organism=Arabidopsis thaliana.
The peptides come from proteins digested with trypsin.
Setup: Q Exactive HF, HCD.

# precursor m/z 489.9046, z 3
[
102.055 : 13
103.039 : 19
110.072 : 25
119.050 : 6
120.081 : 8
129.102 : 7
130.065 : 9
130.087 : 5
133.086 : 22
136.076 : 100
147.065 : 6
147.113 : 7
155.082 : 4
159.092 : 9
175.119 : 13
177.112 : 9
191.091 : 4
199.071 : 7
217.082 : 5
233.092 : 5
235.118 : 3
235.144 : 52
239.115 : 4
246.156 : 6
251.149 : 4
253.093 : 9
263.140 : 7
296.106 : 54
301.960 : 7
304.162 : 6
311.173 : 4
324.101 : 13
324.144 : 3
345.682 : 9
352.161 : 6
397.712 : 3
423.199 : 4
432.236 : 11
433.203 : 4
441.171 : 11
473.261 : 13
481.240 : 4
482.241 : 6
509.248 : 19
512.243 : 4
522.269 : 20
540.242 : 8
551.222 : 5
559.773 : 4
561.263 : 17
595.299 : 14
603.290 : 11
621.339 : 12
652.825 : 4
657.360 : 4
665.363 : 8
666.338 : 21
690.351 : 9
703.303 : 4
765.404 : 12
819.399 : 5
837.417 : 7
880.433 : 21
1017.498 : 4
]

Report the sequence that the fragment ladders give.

Precursor record: m/z 489.9046 | charge 3+ | neutral mass 1466.692 Da.

y series, read from the C-terminus, starting from water plus a proton (19.018):
y1 175.119: +156.101 = R
y2 246.156: +71.037 = A
y3 432.236: +186.080 = W
y4 595.299: +163.063 = Y
y5 666.338: +71.039 = A
y6 765.404: +99.066 = V
y7 880.433: +115.029 = D
y8 1017.498: +137.065 = H
Last y -> MH+ (whole peptide): 450.20 = an unread stretch

b series | from N-terminus | start H+ (1.007):
b2 263.140: +262.133 = tentatively V + Y, order unknown
b? 703.303: +440.163 = an unread stretch

From b 263.140, y 1017.498 and the neutral mass: 188.07 = tentatively G + M, or S + T, order unknown

Reading, N- to C-terminus: {262.133}{188.07}HDVAYWAR (unresolved stretches are given as masses).

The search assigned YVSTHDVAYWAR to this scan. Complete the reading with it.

YV weighs 262.132, for the gap of 262.133.
ST weighs 188.080, for the gap of 188.07.
The whole peptide comes to 1466.694 Da, against 1466.692 measured.

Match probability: 0.99
Assignments:
136.08 Imm-Y
235.14 a_2
110.07 Imm-H
880.43 y_7
666.34 y_5
509.25 y_8++
595.30 y_4
175.12 y_1
765.40 y_6
432.24 y_3
603.29 y_10++
441.17 int(STHD)
253.09 int(HD)
159.09 Imm-W
263.14 b_2
246.16 y_2
352.16 b_6++
239.12 int(TH)
652.83 y_11++
423.20 int(HDVA)
559.77 y_9++
433.20 b_4-H2O
1017.50 y_8
703.30 b_6